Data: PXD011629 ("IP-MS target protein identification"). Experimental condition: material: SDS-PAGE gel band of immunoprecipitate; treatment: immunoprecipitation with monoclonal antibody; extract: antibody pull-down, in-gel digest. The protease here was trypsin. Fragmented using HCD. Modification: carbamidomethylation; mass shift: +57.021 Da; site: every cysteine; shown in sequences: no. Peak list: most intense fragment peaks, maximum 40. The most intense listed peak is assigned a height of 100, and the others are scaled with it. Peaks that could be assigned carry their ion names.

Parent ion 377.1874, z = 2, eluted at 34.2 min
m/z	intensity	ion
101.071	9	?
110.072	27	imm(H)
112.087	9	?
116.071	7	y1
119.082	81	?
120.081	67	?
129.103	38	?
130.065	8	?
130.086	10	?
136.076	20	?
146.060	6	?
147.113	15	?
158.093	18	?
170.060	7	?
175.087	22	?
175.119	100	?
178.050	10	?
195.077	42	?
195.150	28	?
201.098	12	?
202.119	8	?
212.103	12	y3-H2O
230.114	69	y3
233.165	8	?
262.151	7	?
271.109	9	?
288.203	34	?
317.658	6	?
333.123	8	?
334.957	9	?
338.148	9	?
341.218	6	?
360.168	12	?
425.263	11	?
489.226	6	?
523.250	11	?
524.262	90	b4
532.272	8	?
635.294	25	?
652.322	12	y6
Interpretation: TVWHGGP (0.70)
Observed mass: 752.360 Da